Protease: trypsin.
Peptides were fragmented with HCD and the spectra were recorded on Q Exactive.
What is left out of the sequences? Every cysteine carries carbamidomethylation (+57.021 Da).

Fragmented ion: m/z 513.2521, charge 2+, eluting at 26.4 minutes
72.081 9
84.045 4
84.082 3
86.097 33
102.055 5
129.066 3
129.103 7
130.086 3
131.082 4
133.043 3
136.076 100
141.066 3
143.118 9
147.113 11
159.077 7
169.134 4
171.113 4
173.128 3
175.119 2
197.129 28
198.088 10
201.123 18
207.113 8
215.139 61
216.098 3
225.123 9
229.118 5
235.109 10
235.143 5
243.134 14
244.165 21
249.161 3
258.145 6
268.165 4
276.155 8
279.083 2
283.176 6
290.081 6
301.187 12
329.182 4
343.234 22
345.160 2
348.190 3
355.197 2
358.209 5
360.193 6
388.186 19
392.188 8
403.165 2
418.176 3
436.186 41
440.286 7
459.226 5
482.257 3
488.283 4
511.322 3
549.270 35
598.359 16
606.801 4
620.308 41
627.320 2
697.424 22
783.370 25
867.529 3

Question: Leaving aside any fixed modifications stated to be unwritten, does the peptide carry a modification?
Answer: The answer is no.

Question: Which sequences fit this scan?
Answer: {"ELYAICEK": 0.99}

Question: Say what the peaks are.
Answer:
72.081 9 ?
84.045 4 E-H2O immonium
84.082 3 K-NH3 immonium
86.097 33 L/I immonium
102.055 5 a1
129.066 3 ?
129.103 7 y1-H2O
130.086 3 y1-NH3
131.082 4 ?
133.043 3 C(cam) immonium
136.076 100 Y immonium
141.066 3 ?
143.118 9 ?
147.113 11 y1
159.077 7 ?
169.134 4 ?
171.113 4 ?
173.128 3 ?
175.119 2 ?
197.129 28 ?
198.088 10 ?
201.123 18 ?
207.113 8 int. YA-CO
215.139 61 a2
216.098 3 ?
225.123 9 b2-H2O
229.118 5 ?
235.109 10 int. YA
235.143 5 ?
243.134 14 b2
244.165 21 ?
249.161 3 ?
258.145 6 y2-H2O
268.165 4 ?
276.155 8 y2
279.083 2 ?
283.176 6 ?
290.081 6 int. CE
301.187 12 ?
329.182 4 ?
343.234 22 ?
345.160 2 int. AIC
348.190 3 int. LYA
355.197 2 ?
358.209 5 ?
360.193 6 ?
388.186 19 b3-H2O
392.188 8 y6 2+
403.165 2 int. ICE
418.176 3 y3-H2O
436.186 41 y3
440.286 7 ?
459.226 5 b4-H2O
482.257 3 ?
488.283 4 ?
511.322 3 ?
549.270 35 y4
598.359 16 ?
606.801 4 ?
620.308 41 y5
627.320 2 ?
697.424 22 ?
783.370 25 y6
867.529 3 ?

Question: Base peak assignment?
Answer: m/z 136.076 = Y immonium; the immonium ion of tyrosine.

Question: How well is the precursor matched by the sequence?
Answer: Against the calculated m/z of 513.2522, the error is -0.3 ppm.